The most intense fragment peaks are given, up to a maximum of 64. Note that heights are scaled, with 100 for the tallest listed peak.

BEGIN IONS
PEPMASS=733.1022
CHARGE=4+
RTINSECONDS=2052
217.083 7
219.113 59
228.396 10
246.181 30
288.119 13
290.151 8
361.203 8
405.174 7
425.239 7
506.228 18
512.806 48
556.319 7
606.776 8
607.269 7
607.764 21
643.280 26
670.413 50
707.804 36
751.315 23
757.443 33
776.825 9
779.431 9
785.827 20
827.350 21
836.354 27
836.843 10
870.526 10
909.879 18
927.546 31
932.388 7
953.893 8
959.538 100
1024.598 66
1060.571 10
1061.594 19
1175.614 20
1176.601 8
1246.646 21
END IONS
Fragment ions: 246.181 y2+ +VK, 361.203 y3+ +D, 670.413 y6+ +PVL, 757.443 y7+ +S, 870.526 y8+ +L, 927.546 y9+ +G, 1024.598 y10+ +P, 512.806 y10++, 556.319 y11++ +S, 932.388 b9+, 607.764 b13++, 643.280 b14++ +A, 707.804 b15++ +E, 751.315 b16++ +S, 909.879 b19++ +STE, 785.827 b17-H2O++, 836.354 b18-H2O++, 217.083 ES internal, 288.119 AES internal, 425.239 PVLD internal
Potential peptides:
1) SDPAHSAHEGPAGAESSTESPGLSPVLDVK: very likely, 90%
PTMs: none
Elemental formula: C123H193N35O48
Calculated monoisotopic mass: 2928.3737 Da
Mass error: +2.0 ppm
Matched intensity: 58%
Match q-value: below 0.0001
Neutral mass: 2928.380 Da
Order not fixed by the main ion series: S1-E9, G10-G13, S17-E19, P25-L27, V29-K30

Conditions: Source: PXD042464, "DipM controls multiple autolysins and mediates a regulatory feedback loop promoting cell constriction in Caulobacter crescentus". The origin of the sample is Caulobacter vibrioides. Sample conditions: strain: NA1000 derivative; material: cells; extract: anti-FLAG co-immunoprecipitation after formaldehyde crosslinking. Digestion was done with trypsin. Recorded with HCD fragmentation (instrument: Q Exactive Plus).